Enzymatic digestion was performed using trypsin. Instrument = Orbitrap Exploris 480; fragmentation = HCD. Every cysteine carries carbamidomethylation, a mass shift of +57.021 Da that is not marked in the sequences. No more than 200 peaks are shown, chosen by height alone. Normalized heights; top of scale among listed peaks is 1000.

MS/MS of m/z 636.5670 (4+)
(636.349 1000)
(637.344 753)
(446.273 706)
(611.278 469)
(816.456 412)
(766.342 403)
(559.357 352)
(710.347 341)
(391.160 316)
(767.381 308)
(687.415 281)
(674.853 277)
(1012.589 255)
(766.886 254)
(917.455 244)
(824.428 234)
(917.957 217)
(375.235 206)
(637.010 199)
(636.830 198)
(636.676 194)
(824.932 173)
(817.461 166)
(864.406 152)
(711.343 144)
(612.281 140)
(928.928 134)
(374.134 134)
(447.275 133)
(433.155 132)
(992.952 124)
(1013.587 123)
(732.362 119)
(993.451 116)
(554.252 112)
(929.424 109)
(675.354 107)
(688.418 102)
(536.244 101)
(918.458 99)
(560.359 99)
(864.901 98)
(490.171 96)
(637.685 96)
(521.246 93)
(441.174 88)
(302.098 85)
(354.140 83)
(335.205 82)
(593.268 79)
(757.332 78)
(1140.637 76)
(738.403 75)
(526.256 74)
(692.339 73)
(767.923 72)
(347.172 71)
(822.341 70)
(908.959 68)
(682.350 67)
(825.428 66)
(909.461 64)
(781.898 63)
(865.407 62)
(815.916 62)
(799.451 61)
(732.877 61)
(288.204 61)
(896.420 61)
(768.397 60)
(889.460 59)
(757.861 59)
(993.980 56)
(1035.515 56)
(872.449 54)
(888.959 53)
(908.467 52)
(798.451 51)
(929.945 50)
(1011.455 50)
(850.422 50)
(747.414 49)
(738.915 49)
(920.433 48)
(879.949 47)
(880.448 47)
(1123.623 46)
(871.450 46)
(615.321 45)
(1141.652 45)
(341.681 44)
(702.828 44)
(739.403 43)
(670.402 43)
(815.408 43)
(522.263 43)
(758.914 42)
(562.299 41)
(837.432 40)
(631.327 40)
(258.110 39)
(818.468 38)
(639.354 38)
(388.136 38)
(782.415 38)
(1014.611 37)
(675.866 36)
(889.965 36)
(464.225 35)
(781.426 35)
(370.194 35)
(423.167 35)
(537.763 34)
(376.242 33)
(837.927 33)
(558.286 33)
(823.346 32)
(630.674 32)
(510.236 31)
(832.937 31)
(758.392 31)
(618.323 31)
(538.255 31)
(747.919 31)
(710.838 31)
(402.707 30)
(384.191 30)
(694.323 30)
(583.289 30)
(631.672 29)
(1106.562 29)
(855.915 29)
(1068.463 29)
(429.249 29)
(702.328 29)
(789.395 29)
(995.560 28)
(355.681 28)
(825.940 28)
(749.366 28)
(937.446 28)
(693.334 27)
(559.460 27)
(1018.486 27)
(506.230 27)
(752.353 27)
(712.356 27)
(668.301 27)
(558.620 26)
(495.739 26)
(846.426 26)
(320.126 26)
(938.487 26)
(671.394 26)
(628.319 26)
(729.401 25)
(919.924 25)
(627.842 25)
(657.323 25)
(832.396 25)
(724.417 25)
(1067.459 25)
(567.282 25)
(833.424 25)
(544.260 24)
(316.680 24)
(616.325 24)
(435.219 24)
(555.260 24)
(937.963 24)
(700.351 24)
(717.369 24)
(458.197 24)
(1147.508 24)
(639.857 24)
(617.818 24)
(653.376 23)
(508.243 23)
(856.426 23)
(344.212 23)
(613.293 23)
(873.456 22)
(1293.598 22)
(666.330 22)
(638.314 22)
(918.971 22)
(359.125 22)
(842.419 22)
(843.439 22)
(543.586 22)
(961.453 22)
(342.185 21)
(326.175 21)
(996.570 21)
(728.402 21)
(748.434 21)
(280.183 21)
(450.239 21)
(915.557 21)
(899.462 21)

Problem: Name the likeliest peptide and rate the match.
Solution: THDSIGVGEDGPTHQPVEQLASLR
ID confidence: 99%

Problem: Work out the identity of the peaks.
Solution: 258.110 [int EQ], 280.183 [y5^2], 288.204 [y2], 302.098 [int GED], 335.205 [y6-18^2], 344.212 [y6^2], 354.140 [b3], 355.681 [b7^2], 375.235 [y3], 376.242 [y3 iso1], 384.191 [b8^2], 423.167 [b4-18], 429.249 [y4-17], 441.174 [b4], 446.273 [y4], 447.275 [y4 iso1], 464.225 [int PTHQ], 506.230 [b10^2], 536.244 [b5-18], 543.586 [b16^3], 554.252 [b5], 555.260 [b5 iso1], 559.357 [y5], 560.359 [y5 iso1], 593.268 [b6-18], 611.278 [b6], 612.281 [b6 iso1], 639.354 [y11^2], 639.857 [y11^2 iso1], 682.350 [a7], 687.415 [y6], 688.418 [y6 iso1], 692.339 [b7-18], 710.347 [b7], 729.401 [y13-18^2], 738.403 [y13^2], 749.366 [b8-18], 757.332 [b15-18^2], 758.392 [y14-17^2], 766.342 [b15^2], 767.381 [b8], 798.451 [y7-18], 815.916 [y15-17^2], 816.456 [y7], 817.461 [y7 iso1], 818.468 [y7 iso2], 824.428 [y15^2], 824.932 [y15^2 iso1], 825.428 [y15^2 iso2], 864.406 [b17^2], 864.901 [b17^2 iso1], 865.407 [b17^2 iso2], 879.949 [y16-18^2], 880.448 [y16-18^2 iso1], 888.959 [y16^2], 889.460 [y16^2 iso1], 889.965 [y16^2 iso2], 896.420 [b9], 908.467 [y17-18^2], 908.959 [y17-17^2], 909.461 [y17-17^2 iso1], 917.455 [y17^2], 917.957 [y17^2 iso1], 918.458 [y17^2 iso2], 919.924 [b18-18^2], 920.433 [b18-18^2 iso1], 928.928 [b18^2], 929.424 [b18^2 iso1], 992.952 [b19^2], 993.451 [b19^2 iso1], 995.560 [y9-17], 996.570 [y9-17 iso1], 1011.455 [b10], 1012.589 [y9], 1013.587 [y9 iso1], 1068.463 [b11], 1123.623 [y10-17], 1140.637 [y10], 1147.508 [b12-18]

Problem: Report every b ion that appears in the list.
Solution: b3, b4, b5, b6, b7, b8, b9, b10, b11, b15, b16, b17, b18 and b19.

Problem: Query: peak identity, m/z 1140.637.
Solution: m/z 1140.637: y10, the last 10 residues (QPVEQLASLR), charge 1+.

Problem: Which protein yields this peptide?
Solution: Transketolase (tkt, Q1CVV7), residues 475 to 498.